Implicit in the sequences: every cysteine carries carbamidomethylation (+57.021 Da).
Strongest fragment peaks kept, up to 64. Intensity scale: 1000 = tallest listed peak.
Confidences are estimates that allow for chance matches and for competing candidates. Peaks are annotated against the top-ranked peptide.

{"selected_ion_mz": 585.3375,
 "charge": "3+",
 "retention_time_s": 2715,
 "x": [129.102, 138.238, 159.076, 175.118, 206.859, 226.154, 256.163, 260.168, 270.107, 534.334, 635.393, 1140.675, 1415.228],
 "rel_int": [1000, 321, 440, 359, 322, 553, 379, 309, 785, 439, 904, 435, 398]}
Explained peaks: 175.118 -> y1, 534.334 -> y4, 635.393 -> y5, 1140.675 -> y10, 159.076 -> b2, 270.107 -> b3-H2O, 226.154 -> PK internal, 256.163 -> LAA internal
Possible peptides:
#1 ASETPKLAALHTLFVR (0.90)
PTMs: none | Molecular formula: C80H132N22O22 | Theoretical neutral mass: 1752.9887 Da | Error: +1.1 ppm | Backbone bonds with an ion: 5 of 15 | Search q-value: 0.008 | Measured neutral mass: 1752.991 Da

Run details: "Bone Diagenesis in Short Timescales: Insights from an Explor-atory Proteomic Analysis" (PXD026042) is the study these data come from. Species of origin: Rattus rattus. Conditions of this sample: material: limb bone; extract: acid-insoluble guanidine hydrochloride extract. Proteolysis was carried out with trypsin. These spectra were measured on Q Exactive HF.